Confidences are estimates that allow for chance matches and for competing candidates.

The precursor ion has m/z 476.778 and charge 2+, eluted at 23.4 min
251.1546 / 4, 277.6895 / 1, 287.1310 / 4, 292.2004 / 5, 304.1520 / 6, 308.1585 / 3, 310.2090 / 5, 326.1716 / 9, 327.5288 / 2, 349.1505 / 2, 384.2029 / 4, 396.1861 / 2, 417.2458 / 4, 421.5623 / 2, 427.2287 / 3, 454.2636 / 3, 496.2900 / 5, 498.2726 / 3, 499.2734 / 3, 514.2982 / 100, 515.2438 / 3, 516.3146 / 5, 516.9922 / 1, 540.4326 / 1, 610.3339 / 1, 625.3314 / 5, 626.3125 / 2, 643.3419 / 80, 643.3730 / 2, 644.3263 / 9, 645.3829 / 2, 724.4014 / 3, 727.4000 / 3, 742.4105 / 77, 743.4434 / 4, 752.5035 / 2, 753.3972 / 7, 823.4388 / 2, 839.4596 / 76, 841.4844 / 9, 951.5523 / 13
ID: IPVEPIER, probability 0.99
Modified residues: none
Formula: C43H73N11O13
Calculated mass: 951.5389 Da
Matched intensity: 79%
Bonds covered: 5 of 7
Organism: Brucella abortus
Neutral mass: 951.541 Da
Peak annotations:
- b3-H2O, 292.2004
- PVE-H2O internal, 308.1585
- b3, 310.2090
- PVE internal, 326.1716
- y3, 417.2458
- y4-H2O, 496.2900
- y4, 514.2982
- y5-H2O, 625.3314
- y5-NH3, 626.3125
- y5, 643.3419
- y6-H2O, 724.4014
- y6, 742.4105
- y7, 839.4596

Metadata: The biological source of the sample is Brucella abortus. Recorded for this sample: material: cell lysate; extract: Strep-tag affinity pull-down of MpcA (MagStrep XT beads). Proteolysis was carried out with trypsin. These spectra were measured on timsTOF Pro.